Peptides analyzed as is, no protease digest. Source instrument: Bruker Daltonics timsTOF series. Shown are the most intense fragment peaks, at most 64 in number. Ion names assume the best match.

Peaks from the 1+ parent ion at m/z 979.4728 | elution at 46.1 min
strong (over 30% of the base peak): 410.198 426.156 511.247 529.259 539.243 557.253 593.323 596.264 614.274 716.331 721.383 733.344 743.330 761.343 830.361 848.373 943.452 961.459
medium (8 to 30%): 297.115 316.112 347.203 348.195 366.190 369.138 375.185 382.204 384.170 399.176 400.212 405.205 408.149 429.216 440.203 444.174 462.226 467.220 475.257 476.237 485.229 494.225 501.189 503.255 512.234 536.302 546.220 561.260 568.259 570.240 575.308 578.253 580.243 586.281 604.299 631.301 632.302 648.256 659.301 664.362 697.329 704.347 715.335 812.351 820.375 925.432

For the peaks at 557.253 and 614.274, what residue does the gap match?
Difference 57.021, in line with glycine (G) (residue mass 57.021).

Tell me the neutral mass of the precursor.
978.466 Da; that is (m/z − 1.00728) times 1.

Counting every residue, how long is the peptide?
10 residues in total.

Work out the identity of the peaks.
536.302	y5
593.323	y6 +G
664.362	y7 +A
721.383	y8 +G
316.112	b3 +EEG
444.174	b5 +AG
557.253	b6 +L
614.274	b7 +G
761.343	b8 +F
848.373	b9 +S
348.195	y3-H2O
405.205	y4-H2O
426.156	b5-H2O
539.243	b6-H2O
596.264	b7-H2O
743.330	b8-H2O
830.361	b9-H2O
529.259	a6
586.281	a7
733.344	a8
820.375	a9
961.459	parent-H2O

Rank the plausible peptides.
EEGAGLGFSL
Conf.: 0.99
Could also be: none in contention

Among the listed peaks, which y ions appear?
y5, y6, y7 and y8.

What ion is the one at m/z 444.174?
That's b5 at m/z 444.174, in other words the first 5 residues (EEGAG), charge 1+.

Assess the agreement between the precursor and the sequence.
The mass error is -0.3 ppm, as the calculated m/z is 979.4731.

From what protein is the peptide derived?
Pro-interleukin-16 (IL16, Q14005), residues 1119 to 1128.